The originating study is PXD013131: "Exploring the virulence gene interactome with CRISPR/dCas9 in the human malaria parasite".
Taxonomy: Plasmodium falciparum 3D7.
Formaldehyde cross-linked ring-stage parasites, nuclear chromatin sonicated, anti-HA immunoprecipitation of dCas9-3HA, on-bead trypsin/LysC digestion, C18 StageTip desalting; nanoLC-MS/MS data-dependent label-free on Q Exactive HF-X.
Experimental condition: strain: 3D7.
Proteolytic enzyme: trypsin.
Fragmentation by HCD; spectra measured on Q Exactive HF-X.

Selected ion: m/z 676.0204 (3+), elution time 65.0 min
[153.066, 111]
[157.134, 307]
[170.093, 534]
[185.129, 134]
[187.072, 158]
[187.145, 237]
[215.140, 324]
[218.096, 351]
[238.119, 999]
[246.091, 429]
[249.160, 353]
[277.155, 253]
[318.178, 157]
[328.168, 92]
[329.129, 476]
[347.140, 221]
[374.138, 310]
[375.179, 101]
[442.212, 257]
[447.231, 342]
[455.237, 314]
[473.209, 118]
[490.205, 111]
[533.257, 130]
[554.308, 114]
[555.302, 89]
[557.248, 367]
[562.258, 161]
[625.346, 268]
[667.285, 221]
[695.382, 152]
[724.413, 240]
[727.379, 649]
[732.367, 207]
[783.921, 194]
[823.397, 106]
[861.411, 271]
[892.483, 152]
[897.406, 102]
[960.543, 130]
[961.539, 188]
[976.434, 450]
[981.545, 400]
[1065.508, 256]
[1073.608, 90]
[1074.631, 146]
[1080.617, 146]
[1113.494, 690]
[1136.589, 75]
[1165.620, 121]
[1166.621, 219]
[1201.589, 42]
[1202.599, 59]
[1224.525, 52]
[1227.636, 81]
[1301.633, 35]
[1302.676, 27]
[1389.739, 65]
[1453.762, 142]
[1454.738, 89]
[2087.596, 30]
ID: NMTIIPEM(+15.99)VGSIVAVHNGK
Confidence: 99%
Elemental formula: C87H148N24O27S2
Calculated mass: 2025.0387 Da
Mass error: +0.3 ppm
Cleavages seen: 11 of 18
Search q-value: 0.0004
Taxon: Plasmodium falciparum
Neutral mass: 2025.039 Da
Order not shown by the fragments: N1-M2, P6-M8, G10-I12, N17-K19
Identified fragments: a_2 218.096, b_2 246.091, y_3 318.178, b_3-H2O 329.129, b_3 347.140, internal PEM(+15.99) 374.138, b_4-H2O 442.212, y_4 455.237, internal PEM(+15.99)V 473.209, y_5 554.308, b_5-H2O 555.302, y_6 625.346, y_14-CH4SO(2+) 695.382, y_7 724.413, y_14(2+) 727.379, y_15(2+) 783.921, y_10 981.545, y_11 1080.617, y_14 1453.762, b_14-H2O 1454.738